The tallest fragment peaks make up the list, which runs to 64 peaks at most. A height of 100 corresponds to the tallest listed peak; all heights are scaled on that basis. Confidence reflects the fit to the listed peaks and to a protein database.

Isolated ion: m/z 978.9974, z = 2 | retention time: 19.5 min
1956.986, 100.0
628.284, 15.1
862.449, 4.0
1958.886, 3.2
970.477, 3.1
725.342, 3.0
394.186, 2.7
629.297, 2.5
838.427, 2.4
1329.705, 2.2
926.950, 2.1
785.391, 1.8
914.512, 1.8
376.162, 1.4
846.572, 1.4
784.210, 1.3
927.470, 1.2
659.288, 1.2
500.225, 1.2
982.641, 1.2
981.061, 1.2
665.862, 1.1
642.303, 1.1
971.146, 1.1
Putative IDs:
  YAHQQPPSPLPVYSSSAK: fairly high, 90%
Formula: C89H133N23O27
Precursor mass error: +3.1 ppm
Intensity explained: 81%
Protein's organism: Mus musculus
Order not fixed by the main ion series: Y1-Q4, P7-L10, P11-V12, Y13-K18
Interpreted peaks: 500.225: b4+ | 628.284: b5+ | 642.303: y6+ | 725.342: b6+ | 838.427: y8+ | 970.477: parent-NH3++ | 1329.705: y13+ | 1956.986: parent+

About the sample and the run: Origin (species): Mus musculus. Cell lysis, YBX1 immunoprecipitation, SDS-PAGE, in-gel reduction (DTT), alkylation (iodoacetamide) and trypsin digestion, peptide extraction with acetonitrile/formic acid; LC-MS/MS on Q Exactive HF. The sample: material: bone marrow myeloma cells; treatment: immunoprecipitation with anti-YBX1 antibody; extract: YBX1 immunoprecipitate, in-gel trypsin digest. Peptides were generated by digestion with trypsin. The spectra come from Q Exactive HF, and fragmentation was by CID.